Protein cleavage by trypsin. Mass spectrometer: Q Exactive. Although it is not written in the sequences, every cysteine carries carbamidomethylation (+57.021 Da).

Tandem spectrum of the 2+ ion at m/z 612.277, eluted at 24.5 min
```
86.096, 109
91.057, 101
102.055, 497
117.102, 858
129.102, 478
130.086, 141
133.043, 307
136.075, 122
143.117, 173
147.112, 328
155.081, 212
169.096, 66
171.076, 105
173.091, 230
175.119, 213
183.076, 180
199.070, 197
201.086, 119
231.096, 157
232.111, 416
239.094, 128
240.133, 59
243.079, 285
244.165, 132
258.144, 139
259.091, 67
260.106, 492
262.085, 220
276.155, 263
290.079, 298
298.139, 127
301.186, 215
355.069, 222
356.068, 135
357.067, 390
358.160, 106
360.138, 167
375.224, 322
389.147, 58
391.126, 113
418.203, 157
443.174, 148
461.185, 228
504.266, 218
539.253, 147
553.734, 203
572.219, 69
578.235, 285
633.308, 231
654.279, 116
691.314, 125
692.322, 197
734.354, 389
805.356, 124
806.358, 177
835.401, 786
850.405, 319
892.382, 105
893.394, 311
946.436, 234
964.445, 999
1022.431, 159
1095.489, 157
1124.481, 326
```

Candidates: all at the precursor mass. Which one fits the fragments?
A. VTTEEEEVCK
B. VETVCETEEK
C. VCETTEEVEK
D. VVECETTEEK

Pick C, VCETTEEVEK.

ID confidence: 0.99
Peak identities: 102.06 imm. E, 129.10 y1-H2O, 130.09 y1-NH3, 133.04 imm. C(cam), 147.11 y1, 232.11 a2, 258.14 y2-H2O, 260.11 b2, 276.16 y2, 358.16 internal-EEV, 360.14 internal-TEE, 375.22 y3, 389.15 b3, 391.13 internal-CET, 418.20 y7²⁺, 461.19 internal-ETTE, 504.27 y4, 553.73 y9-H2O²⁺, 633.31 y5, 734.35 y6, 835.40 y7, 946.44 y8-H2O, 964.45 y8, 1124.48 y9